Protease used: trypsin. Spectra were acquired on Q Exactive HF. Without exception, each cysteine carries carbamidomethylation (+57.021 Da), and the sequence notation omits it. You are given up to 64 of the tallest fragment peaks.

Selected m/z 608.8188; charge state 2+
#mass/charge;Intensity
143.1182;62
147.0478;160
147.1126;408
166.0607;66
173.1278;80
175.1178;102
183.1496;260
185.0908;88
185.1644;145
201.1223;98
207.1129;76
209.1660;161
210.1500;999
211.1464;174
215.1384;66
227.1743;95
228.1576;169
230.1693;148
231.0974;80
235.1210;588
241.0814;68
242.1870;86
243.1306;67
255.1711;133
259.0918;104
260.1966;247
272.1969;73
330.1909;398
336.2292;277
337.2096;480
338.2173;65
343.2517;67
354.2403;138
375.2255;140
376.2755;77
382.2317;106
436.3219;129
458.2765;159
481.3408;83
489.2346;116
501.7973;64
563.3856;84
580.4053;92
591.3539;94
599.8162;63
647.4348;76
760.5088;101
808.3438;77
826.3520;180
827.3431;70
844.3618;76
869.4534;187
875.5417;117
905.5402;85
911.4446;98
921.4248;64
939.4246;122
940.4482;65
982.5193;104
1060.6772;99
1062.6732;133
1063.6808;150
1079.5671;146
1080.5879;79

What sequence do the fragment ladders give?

The precursor has m/z 608.8188 and charge 2+, which gives a neutral mass of 1215.623 Da.

With water plus a proton (19.018) as the starting point, the y ladder from the C-terminus reads:
y1 147.1126: +128.0948 = K
y2 260.1966: +113.0840 = L/I
y(n) 591.3539: +331.1573 = a gap, left open
y(n) 869.4534: +278.0995 = maybe D + Y, or F + M; order not shown
y(n) 982.5193: +113.0659 = L/I
y(n) 1079.5671: +97.0478 = P
Final y -> MH+: 137.06 = H

b ions, from the N-terminus, starting at a proton (1.007):
b2 235.1210: +234.1137 = maybe A + Y, or F + S, or H + P; order not shown
b(n) 844.3618: +609.2408 = a gap, left open
Beyond the last b ion, up to the whole peptide (MH+, less water): 354.26 = a gap, left open

The complement of y 591.3539 lies 218.08 from b 844.3618: maybe A + M(+15.99), or M + S; order not shown
The complement of y 260.1966 lies 113.08 from b 844.3618: L/I

What the steps support is HPL[278.0995 Da][218.08 Da]LLK; they leave the rest open. I and L are not distinguished.

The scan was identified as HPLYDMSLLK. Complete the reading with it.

- YD: calculated 278.090, observed 278.0995
- MS: calculated 218.073, observed 218.08
The whole peptide comes to 1215.632 Da, against 1215.623 measured.

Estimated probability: 0.99
Assignments: y1 (147.1126), y2 (260.1966), y5 (591.3539), y7 (869.4534), y8 (982.5193), y9 (1079.5671), b2 (235.1210), b7 (844.3618), y2-H2O (242.1870), b3-H2O (330.1909), b7-H2O (826.3520), b8-H2O (939.4246), precursor-H2O++ (599.8162), PLYD internal (489.2346)